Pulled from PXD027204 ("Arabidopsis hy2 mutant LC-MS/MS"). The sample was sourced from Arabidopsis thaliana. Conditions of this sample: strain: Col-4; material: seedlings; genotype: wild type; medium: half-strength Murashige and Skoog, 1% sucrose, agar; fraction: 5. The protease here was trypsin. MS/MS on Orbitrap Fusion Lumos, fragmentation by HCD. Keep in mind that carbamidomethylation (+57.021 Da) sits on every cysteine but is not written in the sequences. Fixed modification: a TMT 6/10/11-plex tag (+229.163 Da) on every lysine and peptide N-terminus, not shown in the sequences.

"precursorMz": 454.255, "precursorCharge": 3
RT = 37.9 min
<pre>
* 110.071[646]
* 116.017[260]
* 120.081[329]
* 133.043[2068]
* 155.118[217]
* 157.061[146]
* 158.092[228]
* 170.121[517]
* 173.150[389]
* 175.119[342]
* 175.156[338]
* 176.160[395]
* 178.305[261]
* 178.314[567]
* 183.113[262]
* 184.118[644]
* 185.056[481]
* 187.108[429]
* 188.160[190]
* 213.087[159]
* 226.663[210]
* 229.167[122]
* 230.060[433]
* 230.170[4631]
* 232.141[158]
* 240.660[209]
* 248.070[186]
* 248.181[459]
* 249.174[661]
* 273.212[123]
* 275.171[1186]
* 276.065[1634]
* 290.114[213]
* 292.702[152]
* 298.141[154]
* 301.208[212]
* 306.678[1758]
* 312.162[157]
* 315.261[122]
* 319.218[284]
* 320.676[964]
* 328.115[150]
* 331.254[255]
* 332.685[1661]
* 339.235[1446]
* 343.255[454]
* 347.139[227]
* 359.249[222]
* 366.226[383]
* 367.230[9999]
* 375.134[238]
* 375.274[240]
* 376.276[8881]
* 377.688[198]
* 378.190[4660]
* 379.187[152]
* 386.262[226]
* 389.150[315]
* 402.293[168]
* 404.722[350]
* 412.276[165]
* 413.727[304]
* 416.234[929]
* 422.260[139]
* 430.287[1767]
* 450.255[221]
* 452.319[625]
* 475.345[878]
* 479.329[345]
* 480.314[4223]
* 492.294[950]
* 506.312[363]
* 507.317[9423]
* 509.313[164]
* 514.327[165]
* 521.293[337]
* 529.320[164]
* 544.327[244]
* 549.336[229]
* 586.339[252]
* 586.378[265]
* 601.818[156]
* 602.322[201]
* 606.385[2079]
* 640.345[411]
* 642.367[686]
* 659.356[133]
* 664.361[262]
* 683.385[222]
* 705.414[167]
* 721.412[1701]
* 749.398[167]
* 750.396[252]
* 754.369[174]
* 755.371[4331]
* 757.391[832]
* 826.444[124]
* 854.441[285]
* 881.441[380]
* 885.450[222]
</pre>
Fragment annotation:
- y1+, 376.28
- y2+, 507.32
- y3+, 606.39
- y4+, 721.41
- y5+, 881.44
- b1+, 367.23
- b1++, 184.12
- b2+, 480.31
- b2++, 240.66
- b3+, 640.35
- b3++, 320.68
- b4+, 755.37
- b4++, 378.19
- b5+, 854.44
- y1-NH3+, 359.25
- a1+, 339.24
- a2+, 452.32
- a5+, 826.44
- int(CD-CO), 248.07
- int(CD), 276.07
- int(CDV), 375.13
- int(ICD), 389.15
- immonium H, 110.07
- immonium C(cam), 133.04
- whole tag, 230.17
Peptide: HICDVMK, 99%
PTMs: only the fixed ones; Elemental formula: C53[13C]8H103N13[15N]2O15S2; Theoretical neutral mass: 1359.7409 Da; Intensity explained: 69%; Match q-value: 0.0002; Precursor neutral mass: 1359.743 Da; Residues whose order the peaks leave open: none